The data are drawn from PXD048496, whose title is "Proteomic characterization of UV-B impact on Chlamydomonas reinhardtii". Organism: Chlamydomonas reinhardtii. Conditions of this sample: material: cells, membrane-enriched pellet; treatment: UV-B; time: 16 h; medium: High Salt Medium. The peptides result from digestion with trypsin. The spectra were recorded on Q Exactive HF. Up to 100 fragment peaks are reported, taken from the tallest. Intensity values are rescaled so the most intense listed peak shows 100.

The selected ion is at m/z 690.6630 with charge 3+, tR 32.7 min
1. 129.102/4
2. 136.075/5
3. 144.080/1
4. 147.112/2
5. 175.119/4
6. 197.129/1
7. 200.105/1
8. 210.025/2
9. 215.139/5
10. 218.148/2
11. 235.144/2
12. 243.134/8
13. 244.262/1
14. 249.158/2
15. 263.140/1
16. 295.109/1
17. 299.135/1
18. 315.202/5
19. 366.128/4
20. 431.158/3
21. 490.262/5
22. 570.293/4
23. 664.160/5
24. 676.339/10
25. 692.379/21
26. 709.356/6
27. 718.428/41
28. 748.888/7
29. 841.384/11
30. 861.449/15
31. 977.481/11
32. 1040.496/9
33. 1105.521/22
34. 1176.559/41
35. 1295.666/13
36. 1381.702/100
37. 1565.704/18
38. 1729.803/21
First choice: LEVYGSSSAAEDGKWSIDR (prob. 0.90)
Molecular formula: C89H136N24O33; Intensity explained: 32%; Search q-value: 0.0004; Protein's organism: Chlamydomonas reinhardtii; Order not fixed by the main ion series: L1-E2, V3-Y4, G5-A9, E11-D12, G13-K14, S16-D18
Peak labels:
1176.559,y10
1105.521,y9
1565.704,y15
861.449,y7
676.339,y5
243.134,b2
136.075,Y immonium
215.139,a2
490.262,y4
175.119,y1